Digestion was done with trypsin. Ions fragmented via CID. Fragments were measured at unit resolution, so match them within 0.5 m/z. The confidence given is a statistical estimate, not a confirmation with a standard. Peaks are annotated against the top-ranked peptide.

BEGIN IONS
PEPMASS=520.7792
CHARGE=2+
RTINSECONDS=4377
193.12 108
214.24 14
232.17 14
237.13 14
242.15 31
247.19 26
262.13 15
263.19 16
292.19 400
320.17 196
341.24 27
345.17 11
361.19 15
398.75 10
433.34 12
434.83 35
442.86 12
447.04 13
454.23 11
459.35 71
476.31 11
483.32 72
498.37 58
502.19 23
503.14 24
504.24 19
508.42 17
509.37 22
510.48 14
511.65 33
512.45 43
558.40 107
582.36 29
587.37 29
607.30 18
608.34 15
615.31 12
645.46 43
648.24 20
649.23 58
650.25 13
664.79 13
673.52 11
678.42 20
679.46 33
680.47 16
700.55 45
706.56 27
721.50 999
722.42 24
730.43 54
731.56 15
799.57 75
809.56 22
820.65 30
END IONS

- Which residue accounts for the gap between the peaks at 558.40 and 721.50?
  The interval measures 163.10 and matches tyrosine (Y), residue mass 163.06.

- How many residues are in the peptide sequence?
  8 residues in total.

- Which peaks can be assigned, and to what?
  {"721.50": "y6", "292.19": "a2", "320.17": "b2", "193.12": "a1", "558.40": "y5", "483.32": "b3", "459.35": "y4", "679.46": "b5-NH3", "820.65": "y7", "582.36": "b4", "722.42": "y6 iso1", "809.56": "b6", "678.42": "b5-H2O", "680.47": "b5-NH3 iso1"}

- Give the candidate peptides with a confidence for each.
  [+57.0215]-YVYVNLGR (high)

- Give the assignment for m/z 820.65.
  The ion observed at m/z 820.65 is y7. It represents the last 7 residues (VYVNLGR), charge 1+.

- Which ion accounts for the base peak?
  m/z 721.50 corresponds to y6, i.e. the last 6 residues (YVNLGR), charge 1+.

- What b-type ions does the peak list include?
  b2, b3, b4 and b6.